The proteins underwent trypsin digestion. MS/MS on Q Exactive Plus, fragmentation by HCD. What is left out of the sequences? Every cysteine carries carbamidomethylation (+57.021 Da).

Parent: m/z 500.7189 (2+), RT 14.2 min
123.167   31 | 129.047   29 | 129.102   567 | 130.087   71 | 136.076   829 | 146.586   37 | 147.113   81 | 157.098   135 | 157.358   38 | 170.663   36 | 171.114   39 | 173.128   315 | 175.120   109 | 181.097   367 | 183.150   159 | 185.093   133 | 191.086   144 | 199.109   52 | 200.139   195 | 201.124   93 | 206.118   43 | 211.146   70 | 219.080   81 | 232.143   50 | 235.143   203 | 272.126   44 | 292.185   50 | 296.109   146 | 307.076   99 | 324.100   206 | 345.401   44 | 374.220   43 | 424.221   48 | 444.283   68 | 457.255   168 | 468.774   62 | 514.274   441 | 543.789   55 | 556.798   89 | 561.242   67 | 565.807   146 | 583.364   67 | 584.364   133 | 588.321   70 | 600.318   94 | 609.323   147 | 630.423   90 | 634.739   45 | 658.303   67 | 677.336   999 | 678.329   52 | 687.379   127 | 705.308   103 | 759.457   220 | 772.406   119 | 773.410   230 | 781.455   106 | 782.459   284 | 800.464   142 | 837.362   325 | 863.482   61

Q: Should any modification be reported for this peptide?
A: Nope.

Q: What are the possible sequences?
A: YCYGPQGR
Confidence in the match: 0.99

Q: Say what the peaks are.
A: {"136.08": "imm(Y)", "175.12": "y1", "232.14": "y2", "296.11": "a2", "324.10": "b2", "457.26": "y4", "514.27": "y5", "677.34": "y6", "837.36": "y7"}

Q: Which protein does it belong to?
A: Peptidyl-prolyl cis-trans isomerase FKBP8 (FKBP8, Q14318), residues 177 to 184.

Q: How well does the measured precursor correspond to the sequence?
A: The error is 0.0 ppm, given a calculated m/z of 500.7189.

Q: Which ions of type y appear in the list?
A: y1, y2, y4, y5, y6 and y7.

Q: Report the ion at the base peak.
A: The peak at m/z 677.336 is assigned to y6, which represents the last 6 residues (YGPQGR), charge 1+.